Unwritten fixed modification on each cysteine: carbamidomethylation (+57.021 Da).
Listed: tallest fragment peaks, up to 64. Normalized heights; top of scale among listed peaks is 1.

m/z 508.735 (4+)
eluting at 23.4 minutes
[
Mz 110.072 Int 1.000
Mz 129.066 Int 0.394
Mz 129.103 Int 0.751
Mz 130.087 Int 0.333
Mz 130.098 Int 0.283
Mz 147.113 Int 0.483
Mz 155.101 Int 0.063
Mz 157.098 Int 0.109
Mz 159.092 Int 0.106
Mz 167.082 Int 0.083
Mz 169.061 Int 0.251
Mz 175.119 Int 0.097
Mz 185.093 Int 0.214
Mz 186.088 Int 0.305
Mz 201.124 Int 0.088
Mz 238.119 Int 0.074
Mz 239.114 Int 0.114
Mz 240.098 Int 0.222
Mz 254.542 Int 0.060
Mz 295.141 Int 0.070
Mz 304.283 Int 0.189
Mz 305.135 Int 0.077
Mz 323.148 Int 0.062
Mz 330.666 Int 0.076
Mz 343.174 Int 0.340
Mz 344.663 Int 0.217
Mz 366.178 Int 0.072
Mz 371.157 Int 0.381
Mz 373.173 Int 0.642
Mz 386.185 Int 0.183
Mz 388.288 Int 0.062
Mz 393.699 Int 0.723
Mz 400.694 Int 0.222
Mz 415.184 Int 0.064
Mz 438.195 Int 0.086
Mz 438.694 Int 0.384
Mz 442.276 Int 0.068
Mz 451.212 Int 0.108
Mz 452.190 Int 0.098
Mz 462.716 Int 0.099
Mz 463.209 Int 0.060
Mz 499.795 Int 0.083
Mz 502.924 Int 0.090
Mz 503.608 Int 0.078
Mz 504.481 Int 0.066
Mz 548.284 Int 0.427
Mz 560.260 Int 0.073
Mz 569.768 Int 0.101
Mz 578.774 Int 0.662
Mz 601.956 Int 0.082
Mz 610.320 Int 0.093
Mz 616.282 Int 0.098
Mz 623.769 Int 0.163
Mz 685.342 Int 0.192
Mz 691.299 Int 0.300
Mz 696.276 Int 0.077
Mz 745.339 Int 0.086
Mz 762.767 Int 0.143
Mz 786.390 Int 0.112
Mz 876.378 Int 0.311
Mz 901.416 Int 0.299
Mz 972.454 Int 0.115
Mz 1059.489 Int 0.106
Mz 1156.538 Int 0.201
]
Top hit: GQHEVHGMPSAN(+0.98)THNTWK
Confidence in the match: confident
Modified residues: deamidation on N12 | Calculated monoisotopic mass: 2030.9017 Da | Share of listed intensity explained: 75% | Bonds covered: 13 of 17 | Precursor neutral mass: 2030.911 Da | Order not shown by the fragments: G1-Q2, V5-H6, N15-W17
Assignments: 147.113 (y1), 548.284 (y4), 685.342 (y5), 343.174 (y5++), 786.390 (y6), 393.699 (y6++), 901.416 (y7), 451.212 (y7++), 972.454 (y8), 1059.489 (y9), 1156.538 (y10), 578.774 (y10++), 386.185 (y10+++), 616.282 (y16+++), 186.088 (b2), 323.148 (b3), 452.190 (b4), 344.663 (b6++), 745.339 (b7), 373.173 (b7++), 876.378 (b8), 438.694 (b8++), 623.769 (b12++), 129.103 (y1-H2O), 130.087 (y1-NH3), 569.768 (y10-H2O++), 169.061 (b2-NH3), 305.135 (b3-H2O), 504.481 (prec-NH3++++), 157.098 (int(PS-CO)), 167.082 (int(PS-H2O)), 185.093 (int(PS)), 239.114 (int(TH)), 366.178 (int(HEV)), 371.157 (int(PSAN(+0.98))), 110.072 (H immonium), 159.092 (W immonium)

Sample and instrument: The sample derives from Homo sapiens. Conditions of this sample: strain: U2OS; material: cells; extract: SUMO-modified peptides enriched; method: Q Exactive HF, fractionated; fraction: fraction 3. Enzymatic digestion was performed using trypsin. Precursors were fragmented using HCD.